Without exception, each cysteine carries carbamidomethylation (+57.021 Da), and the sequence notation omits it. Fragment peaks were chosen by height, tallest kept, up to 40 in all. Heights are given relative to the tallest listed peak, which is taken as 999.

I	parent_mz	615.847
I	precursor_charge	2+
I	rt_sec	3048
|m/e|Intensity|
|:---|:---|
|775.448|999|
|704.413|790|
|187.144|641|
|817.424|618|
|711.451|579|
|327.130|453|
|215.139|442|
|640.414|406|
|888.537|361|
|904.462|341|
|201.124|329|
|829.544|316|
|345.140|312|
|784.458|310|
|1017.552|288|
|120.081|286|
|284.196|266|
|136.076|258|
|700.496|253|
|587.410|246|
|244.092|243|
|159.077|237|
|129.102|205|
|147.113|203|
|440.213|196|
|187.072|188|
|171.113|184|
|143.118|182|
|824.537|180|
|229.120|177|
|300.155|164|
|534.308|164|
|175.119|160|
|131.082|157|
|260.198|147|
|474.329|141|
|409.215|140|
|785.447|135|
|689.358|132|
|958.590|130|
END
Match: ASNEEILTILK
Assignment confidence: 90%
Next best: none in contention
Modified residues: none
Monoisotopic mass: 1229.6867 Da
Matched intensity: 17%
Cleavages seen: 8 of 10
Order not shown by the fragments: A1-S2, T8-I9
Fragment annotation: 129.10 is y1-H2O, 131.08 is a2, 147.11 is y1, 159.08 is b2, 260.20 is y2, 474.33 is y4, 587.41 is y5, 700.50 is y6, 829.54 is y7, 958.59 is y8
Probable second peptide in the scan: DAGTIAGLIVM(ox)R, charge 2, m/z 616.84; its peaks: 175.12 is y1, 187.07 is b2, 244.09 is b3, 345.14 is b4, 534.31 is y4, 704.41 is y6, 775.45 is y7, 888.54 is y8

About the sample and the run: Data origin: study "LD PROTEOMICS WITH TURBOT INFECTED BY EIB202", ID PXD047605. Organism(s): Scophthalmus maximus. Experimental condition: material: liver lipid droplets; time: 48 hours post-injection; treatment: PBS injection (control). Proteins were cut into peptides with trypsin. Peptides were fragmented with HCD and the spectra were recorded on Q Exactive HF.